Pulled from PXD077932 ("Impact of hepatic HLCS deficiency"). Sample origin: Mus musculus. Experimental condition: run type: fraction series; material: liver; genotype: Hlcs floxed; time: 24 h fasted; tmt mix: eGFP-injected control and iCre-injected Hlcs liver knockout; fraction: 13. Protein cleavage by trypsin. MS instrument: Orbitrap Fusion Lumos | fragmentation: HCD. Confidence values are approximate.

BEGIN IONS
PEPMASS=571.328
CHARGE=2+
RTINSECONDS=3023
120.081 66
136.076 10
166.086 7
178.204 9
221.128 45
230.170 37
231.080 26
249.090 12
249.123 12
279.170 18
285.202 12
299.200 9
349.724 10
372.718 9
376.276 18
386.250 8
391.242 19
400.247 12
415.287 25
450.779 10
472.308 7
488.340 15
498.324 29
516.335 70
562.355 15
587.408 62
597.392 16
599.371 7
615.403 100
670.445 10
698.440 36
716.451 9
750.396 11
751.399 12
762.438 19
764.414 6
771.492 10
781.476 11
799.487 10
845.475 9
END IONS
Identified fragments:
ion	m/z
imm(F)	120.081
internal TF-CO	221.128
cleaved tag	230.170
internal M(ox)T-H2O	231.080
internal M(ox)T	249.090
internal TF	249.123
y2	279.170
b4-H2O++	299.200
b5-H2O++	372.718
b2	415.287
a3	488.340
b3-H2O	498.324
b3	516.335
a4	587.408
b4-H2O	597.392
b4	615.403
b5-CH4SO	698.440
b5	762.438
b6-CH4SO	799.487
b6-H2O	845.475
Match: K(tmt)GTVM(ox)TFL
ID confidence: 0.75
Other possibilities: none of these (confidence 0.25)